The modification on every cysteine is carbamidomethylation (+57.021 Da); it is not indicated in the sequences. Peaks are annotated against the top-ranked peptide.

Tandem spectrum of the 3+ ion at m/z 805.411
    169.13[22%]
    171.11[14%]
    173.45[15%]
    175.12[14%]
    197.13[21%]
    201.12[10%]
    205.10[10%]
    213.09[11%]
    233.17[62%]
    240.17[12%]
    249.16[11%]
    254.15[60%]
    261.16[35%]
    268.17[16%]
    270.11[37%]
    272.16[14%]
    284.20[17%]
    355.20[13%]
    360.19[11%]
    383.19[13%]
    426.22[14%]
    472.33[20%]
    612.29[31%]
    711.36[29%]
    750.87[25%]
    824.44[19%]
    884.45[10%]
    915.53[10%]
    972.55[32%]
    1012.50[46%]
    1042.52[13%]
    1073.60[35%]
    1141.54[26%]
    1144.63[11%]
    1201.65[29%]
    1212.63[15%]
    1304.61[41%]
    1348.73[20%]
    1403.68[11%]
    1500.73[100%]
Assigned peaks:
  169.13 int(PV-CO)
  171.11 int(GI)
  175.12 y1
  197.13 int(PV)
  213.09 int(DP)
  233.17 int(LF-CO)
  254.15 b3-H2O
  261.16 int(LF)
  268.17 int(PGI)
  270.11 int(DPG)
  272.16 b3
  360.19 int(PVY)
  383.19 int(LDPG)
  426.22 y3
  612.29 y5
  711.36 y6
  750.87 y13++
  824.44 y7
  884.45 y16++
  1012.50 y9
  1141.54 y10
  1304.61 y11
  1403.68 y12
  1500.73 y13
Call: GTLFLDPGIPVYEGMIVGEHNR
P(correct): 99%
Other contenders: none in contention
Calculated monoisotopic mass: 2413.2100 Da | Intensity explained: 72% | Bond coverage: 12 of 21 | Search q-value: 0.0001 | Protein match: Large ribosomal subunit assembly factor BipA (typA, D5RAP1) | Organism: Fusobacterium nucleatum | Precursor neutral mass: 2413.211 Da | Order not fixed by the main ion series: G1-L3, F4-D6, P7-I9, G14-M15, G18-E19, H20-N21

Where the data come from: Sample from Fusobacterium nucleatum subsp. nucleatum ATCC 23726. Conditions of this sample: strain: ATCC 23726; material: cells; genome: NZ_CP028109.1. Enzyme: trypsin. Peptides were fragmented with HCD and the spectra were recorded on Orbitrap Fusion.